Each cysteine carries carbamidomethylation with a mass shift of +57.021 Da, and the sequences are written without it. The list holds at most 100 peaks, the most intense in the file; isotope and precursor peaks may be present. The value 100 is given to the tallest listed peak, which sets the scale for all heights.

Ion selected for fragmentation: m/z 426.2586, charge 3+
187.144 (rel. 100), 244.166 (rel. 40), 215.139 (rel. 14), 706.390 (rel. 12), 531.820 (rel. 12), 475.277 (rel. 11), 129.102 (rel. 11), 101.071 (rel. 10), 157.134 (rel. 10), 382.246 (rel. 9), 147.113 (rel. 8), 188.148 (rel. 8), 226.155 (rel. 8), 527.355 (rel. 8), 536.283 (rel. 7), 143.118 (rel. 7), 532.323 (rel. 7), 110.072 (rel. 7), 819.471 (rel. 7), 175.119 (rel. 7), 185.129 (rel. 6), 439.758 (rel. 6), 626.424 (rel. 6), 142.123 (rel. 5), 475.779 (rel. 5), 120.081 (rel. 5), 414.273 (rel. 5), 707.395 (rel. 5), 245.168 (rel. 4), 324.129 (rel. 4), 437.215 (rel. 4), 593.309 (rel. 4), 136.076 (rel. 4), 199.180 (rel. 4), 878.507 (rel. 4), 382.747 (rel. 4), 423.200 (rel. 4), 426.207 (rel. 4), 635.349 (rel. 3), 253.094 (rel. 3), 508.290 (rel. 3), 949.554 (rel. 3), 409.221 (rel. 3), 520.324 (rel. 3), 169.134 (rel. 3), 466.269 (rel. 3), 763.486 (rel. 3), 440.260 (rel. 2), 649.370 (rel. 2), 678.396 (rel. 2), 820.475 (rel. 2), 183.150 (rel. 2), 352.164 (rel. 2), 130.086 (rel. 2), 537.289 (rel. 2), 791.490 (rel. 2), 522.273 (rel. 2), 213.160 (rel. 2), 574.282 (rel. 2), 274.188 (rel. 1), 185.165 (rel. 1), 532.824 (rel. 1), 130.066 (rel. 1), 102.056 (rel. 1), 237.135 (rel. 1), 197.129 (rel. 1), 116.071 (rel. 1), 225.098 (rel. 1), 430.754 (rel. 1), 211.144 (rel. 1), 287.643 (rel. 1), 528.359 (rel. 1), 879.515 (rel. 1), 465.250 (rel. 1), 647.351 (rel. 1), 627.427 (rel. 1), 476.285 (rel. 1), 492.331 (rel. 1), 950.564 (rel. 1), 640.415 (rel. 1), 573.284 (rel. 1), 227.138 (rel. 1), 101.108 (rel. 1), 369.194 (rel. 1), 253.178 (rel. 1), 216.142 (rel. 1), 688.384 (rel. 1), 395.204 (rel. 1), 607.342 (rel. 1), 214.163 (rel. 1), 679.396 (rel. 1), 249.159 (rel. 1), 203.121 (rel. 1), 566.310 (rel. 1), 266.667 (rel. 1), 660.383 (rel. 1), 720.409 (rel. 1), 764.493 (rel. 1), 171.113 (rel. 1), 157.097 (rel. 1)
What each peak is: [(147.113, "y1 +K"), (244.166, "y2 +P"), (414.273, "y4 +GL"), (527.355, "y5 +L"), (626.424, "y6 +V"), (763.486, "y7 +H"), (382.246, "y7^2+"), (878.507, "y8 +D"), (439.758, "y8^2+"), (949.554, "y9 +A"), (475.277, "y9^2+"), (531.820, "y10^2+ +I"), (215.139, "b2 +TI"), (129.102, "y1-H2O"), (130.086, "y1-NH3"), (226.155, "y2-H2O"), (227.138, "y2-NH3"), (430.754, "y8-H2O^2+"), (466.269, "y9-H2O^2+"), (197.129, "b2-H2O"), (187.144, "a2"), (143.118, "internal LG-CO"), (157.134, "internal IA-CO"), (171.113, "internal LG"), (183.150, "internal LP-CO"), (185.129, "internal IA"), (185.165, "internal VL-CO"), (211.144, "internal LP"), (213.160, "internal VL"), (225.098, "internal DH-CO"), (237.135, "internal HV"), (253.094, "internal DH"), (324.129, "internal ADH"), (352.164, "internal DHV"), (423.200, "internal ADHV"), (437.215, "internal IADH"), (101.108, "immonium K"), (110.072, "immonium H"), (188.148, "a2 M+1"), (214.163, "internal VL M+1"), (216.142, "b2 M+1"), (245.168, "y2 M+1"), (382.747, "y7^2+ M+1"), (440.260, "y8^2+ M+1"), (475.779, "y9^2+ M+1"), (528.359, "y5 M+1"), (532.323, "y10^2+ M+1"), (532.824, "y10^2+ M+2"), (627.427, "y6 M+1"), (764.493, "y7 M+1"), (879.515, "y8 M+1"), (950.564, "y9 M+1")]
Sequence: TIIADHVLGLPK
ID confidence: confident, 99%
Modified residues: none; Molecular formula: C59H101N15O16; Monoisotopic mass: 1275.7551 Da; Error: -0.9 ppm; Bond coverage: 9 of 11; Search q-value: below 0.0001; Protein match: Acyl-CoA dehydrogenase (FRAAL3490, Q0RK26); Measured neutral mass: 1275.754 Da; Order not fixed by the main ion series: T1-I2, G9-L10

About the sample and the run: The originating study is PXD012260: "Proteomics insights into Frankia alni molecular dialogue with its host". Species sampled: Frankia alni ACN14a. The enzyme used for digestion was trypsin. The mass spectrometer was Q Exactive.